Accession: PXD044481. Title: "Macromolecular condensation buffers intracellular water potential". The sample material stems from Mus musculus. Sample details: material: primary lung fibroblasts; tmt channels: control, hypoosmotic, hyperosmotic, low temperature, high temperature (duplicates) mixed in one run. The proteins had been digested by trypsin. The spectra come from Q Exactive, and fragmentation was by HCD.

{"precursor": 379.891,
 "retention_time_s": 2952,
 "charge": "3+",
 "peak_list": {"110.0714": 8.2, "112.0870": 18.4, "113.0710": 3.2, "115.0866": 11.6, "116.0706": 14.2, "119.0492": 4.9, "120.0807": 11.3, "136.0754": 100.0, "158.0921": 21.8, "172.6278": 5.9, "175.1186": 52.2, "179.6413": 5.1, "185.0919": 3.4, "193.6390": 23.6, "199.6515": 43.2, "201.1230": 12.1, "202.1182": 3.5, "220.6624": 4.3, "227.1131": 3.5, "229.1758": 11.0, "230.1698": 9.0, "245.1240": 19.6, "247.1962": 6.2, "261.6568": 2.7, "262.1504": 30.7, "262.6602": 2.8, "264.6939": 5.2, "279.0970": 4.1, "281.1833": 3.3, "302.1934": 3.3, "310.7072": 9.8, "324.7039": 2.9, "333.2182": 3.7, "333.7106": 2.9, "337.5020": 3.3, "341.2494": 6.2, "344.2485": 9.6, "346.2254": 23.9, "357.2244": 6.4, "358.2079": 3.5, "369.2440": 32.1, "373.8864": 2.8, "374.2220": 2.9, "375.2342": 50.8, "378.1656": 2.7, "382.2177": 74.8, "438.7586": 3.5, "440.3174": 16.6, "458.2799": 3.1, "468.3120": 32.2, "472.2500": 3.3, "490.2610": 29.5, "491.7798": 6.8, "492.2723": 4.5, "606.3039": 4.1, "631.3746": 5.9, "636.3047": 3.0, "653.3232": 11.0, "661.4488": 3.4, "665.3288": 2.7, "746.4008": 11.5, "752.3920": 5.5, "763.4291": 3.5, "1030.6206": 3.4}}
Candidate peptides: {"[TMT6plex]-RVYDISR": "50%", "[TMT6plex]-RVYDLSR": "50%"}
These differ only by I and L, which have the same mass.
Peaks accounted for, assuming the first:
imm. R-17: 112.0870
imm. Y: 136.0754
y1-17: 158.0921
y1: 175.1186
b1^2+: 193.6390
internal IS: 201.1230
intact tag: 230.1698
y2-17: 245.1240
y2: 262.1504
internal YD: 279.0970
b3^2+: 324.7039
y3-18: 357.2244
y3-17: 358.2079
p-18^3+: 373.8864
p-18^3+ iso1: 374.2220
y3: 375.2342
internal VYD: 378.1656
b4^2+: 382.2177
b5^2+: 438.7586
b2-17: 468.3120
y4-18: 472.2500
y4: 490.2610
b3-17: 631.3746
y5: 653.3232
b4-17: 746.4008
y6: 752.3920
b4: 763.4291